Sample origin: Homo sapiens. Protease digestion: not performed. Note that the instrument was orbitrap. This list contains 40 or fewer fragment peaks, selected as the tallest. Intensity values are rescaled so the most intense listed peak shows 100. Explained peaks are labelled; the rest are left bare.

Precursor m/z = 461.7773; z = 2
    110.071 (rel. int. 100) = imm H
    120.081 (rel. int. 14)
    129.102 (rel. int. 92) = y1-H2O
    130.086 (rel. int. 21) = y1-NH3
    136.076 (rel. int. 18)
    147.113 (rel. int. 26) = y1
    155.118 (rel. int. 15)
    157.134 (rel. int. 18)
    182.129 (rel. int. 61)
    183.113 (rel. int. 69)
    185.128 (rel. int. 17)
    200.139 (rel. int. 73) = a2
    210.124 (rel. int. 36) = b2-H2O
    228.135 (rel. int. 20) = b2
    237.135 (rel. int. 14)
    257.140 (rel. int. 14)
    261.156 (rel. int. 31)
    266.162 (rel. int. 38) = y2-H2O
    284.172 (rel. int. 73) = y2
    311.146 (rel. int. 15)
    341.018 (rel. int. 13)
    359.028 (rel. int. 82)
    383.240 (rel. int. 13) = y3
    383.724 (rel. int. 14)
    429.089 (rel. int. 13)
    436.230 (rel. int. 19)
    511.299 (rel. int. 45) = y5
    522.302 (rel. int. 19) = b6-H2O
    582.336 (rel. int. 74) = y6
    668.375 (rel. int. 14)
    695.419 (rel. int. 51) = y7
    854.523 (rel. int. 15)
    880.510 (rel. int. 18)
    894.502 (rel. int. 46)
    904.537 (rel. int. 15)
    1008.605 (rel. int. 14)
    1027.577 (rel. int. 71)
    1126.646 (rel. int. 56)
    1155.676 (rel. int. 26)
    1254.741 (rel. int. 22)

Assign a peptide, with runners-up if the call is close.
QVIAGAVHK [99%]

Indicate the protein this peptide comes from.
Modulator of apoptosis 1 (MOAP1, Q96BY2), residues 297 to 305.